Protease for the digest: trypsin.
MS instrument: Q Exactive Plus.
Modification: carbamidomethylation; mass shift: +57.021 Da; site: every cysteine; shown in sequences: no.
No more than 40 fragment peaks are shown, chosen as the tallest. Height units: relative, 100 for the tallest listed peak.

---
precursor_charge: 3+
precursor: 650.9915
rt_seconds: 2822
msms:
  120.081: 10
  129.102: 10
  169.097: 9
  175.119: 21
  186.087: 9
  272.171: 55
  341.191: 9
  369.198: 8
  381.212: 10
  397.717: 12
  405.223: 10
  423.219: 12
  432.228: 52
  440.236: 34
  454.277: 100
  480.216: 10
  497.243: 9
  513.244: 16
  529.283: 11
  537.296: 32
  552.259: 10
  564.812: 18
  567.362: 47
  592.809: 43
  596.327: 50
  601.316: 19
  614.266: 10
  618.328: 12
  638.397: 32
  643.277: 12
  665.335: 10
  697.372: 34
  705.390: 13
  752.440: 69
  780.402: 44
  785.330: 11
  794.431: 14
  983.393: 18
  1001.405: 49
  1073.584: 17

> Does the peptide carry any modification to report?
Yes. Modification list: phosphorylation on S10.

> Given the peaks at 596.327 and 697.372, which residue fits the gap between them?
The spacing of 101.045 matches threonine (T), whose residue mass is 101.048.

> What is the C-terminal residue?
Arginine (R)

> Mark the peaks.
m/z 175.119: y(1)
m/z 369.198: y(3)
m/z 440.236: y(4)
m/z 596.327: y(6)
m/z 697.372: y(7)
m/z 794.431: y(8)
m/z 397.717: y(8)^2
m/z 169.097: b(2)
m/z 405.223: b(4)
m/z 780.402: b(7)
m/z 432.228: y(9)-H3PO4^2
m/z 1073.584: y(11)-H3PO4
m/z 537.296: y(11)-H3PO4^2
m/z 618.328: parent-H3PO4^3
m/z 513.244: int. HFVE
m/z 120.081: immonium F

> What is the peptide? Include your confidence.
APVHFVEPLS(+79.97)PTGVAGHR (confidence 99%)

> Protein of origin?
Calmodulin-regulated spectrin-associated protein 1 (CAMSAP1, Q5T5Y3), residues 1071 to 1088.